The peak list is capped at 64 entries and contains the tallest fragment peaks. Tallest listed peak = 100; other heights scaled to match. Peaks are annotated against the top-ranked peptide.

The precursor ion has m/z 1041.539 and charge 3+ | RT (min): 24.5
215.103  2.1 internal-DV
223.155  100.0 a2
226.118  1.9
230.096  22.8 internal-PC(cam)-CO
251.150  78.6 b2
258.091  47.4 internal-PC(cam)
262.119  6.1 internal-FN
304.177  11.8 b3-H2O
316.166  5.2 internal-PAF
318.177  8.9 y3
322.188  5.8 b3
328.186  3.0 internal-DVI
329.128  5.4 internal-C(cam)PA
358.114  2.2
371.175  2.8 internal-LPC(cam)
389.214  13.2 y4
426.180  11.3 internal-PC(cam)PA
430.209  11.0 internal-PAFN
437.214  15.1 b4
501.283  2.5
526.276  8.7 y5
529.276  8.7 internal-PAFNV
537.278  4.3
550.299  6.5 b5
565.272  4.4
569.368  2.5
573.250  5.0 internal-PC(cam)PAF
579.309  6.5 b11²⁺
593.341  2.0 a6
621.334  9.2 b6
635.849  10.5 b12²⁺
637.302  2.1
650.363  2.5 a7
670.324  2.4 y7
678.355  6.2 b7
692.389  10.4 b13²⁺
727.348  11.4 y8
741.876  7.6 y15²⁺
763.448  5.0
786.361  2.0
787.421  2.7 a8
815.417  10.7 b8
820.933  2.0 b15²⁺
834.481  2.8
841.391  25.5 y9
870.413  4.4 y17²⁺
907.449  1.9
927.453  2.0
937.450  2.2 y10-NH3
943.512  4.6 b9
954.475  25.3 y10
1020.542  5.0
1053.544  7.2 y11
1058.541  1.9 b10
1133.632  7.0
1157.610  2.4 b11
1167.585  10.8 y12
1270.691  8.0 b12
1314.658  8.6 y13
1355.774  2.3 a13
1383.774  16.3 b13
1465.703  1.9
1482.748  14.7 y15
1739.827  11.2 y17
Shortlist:
  HIADLAGHKDVILPC(cam)PAFNVINGGSHAGNK, 99%
Modifications: carbamidomethylation on C15
Formula: C137H216N42O40S
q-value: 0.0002
Neutral mass: 3121.595 Da
Residues whose order the peaks leave open: H1-I2, P14-C15, P16-A17, G24-S25, G28-K30

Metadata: The proteins had been digested by trypsin. Acquisition details: instrument Q Exactive, fragmentation HCD.